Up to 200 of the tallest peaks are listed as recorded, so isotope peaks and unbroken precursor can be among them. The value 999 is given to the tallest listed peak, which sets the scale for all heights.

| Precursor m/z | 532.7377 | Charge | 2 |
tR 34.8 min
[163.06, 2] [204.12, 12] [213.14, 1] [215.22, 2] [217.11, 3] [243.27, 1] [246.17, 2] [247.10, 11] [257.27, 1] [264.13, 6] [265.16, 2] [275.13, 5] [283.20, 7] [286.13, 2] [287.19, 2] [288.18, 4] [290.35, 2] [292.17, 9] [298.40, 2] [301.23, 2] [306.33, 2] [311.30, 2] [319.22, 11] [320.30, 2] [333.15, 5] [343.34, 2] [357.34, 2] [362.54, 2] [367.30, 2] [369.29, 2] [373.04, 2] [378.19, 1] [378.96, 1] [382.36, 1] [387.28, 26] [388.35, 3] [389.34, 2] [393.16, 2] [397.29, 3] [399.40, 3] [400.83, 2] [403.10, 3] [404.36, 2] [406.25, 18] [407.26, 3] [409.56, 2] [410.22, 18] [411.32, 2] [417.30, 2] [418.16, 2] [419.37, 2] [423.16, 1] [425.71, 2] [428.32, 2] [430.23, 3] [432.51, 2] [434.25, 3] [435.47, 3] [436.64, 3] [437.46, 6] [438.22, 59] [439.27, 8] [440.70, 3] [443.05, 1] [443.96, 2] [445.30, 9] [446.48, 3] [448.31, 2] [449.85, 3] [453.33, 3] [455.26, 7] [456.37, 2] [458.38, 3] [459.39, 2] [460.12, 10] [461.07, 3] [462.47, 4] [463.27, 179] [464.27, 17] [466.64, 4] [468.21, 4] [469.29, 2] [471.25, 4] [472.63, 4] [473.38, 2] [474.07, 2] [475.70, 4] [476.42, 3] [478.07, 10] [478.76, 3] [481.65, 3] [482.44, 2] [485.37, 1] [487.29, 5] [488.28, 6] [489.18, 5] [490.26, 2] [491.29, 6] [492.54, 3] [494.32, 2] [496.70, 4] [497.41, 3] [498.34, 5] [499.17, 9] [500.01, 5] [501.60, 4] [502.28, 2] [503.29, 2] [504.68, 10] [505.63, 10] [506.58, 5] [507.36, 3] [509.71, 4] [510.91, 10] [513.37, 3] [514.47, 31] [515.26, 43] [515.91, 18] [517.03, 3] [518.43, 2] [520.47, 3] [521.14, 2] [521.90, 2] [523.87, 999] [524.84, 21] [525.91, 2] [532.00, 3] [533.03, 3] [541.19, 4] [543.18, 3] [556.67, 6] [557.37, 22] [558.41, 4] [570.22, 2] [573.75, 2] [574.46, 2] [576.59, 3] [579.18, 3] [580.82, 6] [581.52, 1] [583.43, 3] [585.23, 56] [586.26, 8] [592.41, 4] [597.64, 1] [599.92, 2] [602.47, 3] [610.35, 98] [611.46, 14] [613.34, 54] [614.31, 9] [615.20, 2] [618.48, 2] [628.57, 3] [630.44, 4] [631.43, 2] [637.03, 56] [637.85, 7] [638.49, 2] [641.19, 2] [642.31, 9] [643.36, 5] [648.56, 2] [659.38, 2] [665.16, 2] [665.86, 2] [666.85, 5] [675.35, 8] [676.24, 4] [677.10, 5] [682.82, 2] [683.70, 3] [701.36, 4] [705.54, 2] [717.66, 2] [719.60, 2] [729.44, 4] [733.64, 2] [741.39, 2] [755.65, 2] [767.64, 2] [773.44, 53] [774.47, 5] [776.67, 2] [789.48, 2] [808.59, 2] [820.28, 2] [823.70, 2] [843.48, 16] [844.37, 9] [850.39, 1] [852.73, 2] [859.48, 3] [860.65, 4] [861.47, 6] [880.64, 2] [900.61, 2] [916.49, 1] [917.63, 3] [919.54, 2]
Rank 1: QYYFGSDGK (confident)
Mods: none; Share of listed intensity explained: 63%; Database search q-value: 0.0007; Species: Butyrivibrio fibrisolvens; Neutral mass: 1063.461 Da
Peak annotations:
ion	m/z
p-H2O++	523.87
y5	463.27
y6	610.35
b3-NH3	438.22
b4-NH3	585.23
y7	773.44
y7++	387.28
y5 isotope	464.27
y6 isotope	611.46
b3-NH3 isotope	439.27
b4-NH3 isotope	586.26
y7 isotope	774.47

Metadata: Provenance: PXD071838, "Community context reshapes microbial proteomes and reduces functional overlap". The proteins underwent trypsin digestion. The fragmentation method was CID. Fragment tolerance: 0.5 m/z.